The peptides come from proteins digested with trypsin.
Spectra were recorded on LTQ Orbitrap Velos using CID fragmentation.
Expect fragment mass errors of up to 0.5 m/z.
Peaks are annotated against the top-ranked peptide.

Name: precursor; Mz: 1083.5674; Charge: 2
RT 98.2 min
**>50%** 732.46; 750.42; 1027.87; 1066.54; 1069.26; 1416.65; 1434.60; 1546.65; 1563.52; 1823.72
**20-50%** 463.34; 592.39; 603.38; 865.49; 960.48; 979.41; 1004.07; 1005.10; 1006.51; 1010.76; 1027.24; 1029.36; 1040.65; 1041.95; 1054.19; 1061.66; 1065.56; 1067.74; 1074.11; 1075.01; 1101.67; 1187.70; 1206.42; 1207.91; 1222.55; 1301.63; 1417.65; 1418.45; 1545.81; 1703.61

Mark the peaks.
ion	m/z
y2 +SK(tmt)	463.34
y3 +E	592.39
y5 +TG	750.42
y6 +D	865.49
y7 +N	979.41
y9 +LN	1206.42
y10 +C(nem)	1434.60
y11 +E	1563.52
y13 +FL	1823.72
b3 +(tmt)-LFL	603.38
b4 +E	732.46
b5 +C(nem)	960.48
b7 +LN	1187.70
b8 +N	1301.63
b9 +D	1416.65
b12 +TGE	1703.61
y11-H2O	1545.81
parent-H2O^2	1074.11
b9 13C	1417.65

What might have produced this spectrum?
(tmt)-LFLEC(nem)LNNDTGESK(tmt) (99%)